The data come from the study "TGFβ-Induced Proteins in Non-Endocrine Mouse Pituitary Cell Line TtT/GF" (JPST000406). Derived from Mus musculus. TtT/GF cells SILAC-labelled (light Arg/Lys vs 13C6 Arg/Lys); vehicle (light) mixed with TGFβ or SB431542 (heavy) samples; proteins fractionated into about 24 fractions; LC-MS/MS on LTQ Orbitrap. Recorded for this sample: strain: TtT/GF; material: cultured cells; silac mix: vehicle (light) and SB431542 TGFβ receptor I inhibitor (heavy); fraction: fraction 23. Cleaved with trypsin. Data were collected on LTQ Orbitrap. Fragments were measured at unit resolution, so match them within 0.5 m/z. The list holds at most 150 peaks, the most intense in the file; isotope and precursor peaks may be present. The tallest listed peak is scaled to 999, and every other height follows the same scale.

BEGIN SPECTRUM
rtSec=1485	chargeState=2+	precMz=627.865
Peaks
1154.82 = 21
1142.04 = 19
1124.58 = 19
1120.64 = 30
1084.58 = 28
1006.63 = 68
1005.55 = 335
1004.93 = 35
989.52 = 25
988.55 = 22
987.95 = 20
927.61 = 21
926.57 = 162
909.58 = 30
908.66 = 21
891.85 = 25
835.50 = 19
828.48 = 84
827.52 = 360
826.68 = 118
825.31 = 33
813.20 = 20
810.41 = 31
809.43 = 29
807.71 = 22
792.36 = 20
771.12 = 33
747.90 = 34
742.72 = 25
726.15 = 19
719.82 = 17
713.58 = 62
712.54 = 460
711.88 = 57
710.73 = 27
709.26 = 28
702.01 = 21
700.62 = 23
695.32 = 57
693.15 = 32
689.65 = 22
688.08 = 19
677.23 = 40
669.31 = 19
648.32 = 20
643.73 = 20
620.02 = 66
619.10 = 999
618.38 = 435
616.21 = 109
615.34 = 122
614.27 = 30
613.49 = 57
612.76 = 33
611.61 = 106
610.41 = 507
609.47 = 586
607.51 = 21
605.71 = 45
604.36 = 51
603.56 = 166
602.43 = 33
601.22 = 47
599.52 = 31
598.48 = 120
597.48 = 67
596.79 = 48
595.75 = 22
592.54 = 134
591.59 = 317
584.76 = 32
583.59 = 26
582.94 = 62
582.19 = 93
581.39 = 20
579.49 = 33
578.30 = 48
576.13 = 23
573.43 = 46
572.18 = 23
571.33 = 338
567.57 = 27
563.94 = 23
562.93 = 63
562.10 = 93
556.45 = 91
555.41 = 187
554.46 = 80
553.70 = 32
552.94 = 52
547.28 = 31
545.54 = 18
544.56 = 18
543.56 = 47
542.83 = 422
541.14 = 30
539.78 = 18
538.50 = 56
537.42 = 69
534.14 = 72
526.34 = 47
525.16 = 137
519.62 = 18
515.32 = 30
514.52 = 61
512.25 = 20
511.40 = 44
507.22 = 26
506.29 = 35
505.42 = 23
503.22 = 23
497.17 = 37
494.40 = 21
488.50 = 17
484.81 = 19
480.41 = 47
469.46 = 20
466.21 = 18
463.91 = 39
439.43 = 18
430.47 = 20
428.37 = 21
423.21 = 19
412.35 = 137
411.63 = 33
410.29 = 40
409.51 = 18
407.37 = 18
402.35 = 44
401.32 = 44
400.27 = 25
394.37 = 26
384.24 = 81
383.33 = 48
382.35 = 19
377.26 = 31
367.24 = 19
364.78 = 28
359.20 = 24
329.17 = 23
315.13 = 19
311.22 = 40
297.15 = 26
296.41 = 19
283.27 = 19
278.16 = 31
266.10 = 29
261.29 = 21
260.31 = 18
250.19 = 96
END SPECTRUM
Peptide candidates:
1. IGGTVDNSVR(+6.02)PK(+6.02) [near certain]
Bonds covered: 9 of 11; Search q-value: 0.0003; Source protein: Anoctamin-6 (Ano6, Q6P9J9); Species: Mus musculus; Stretches of unproven order: G3-T4, P11-K12
Fragment annotation:
* 250.19 = y2
* 412.35 = y3
* 511.40 = y4
* 598.48 = y5
* 712.54 = y6
* 827.52 = y7
* 926.57 = y8
* 542.83 = y10²⁺
* 571.33 = y11²⁺
* 329.17 = b4
* 428.37 = b5
* 1005.55 = b10
* 394.37 = y3-H2O
* 909.58 = y8-NH3
* 311.22 = b4-H2O
* 410.29 = b5-H2O
* 988.55 = b10-NH3
* 400.27 = a5
* 619.10 = parent-H2O²⁺
* 512.25 = y4+i
* 599.52 = y5+i
* 713.58 = y6+i
* 828.48 = y7+i
* 927.61 = y8+i
* 1006.63 = b10+i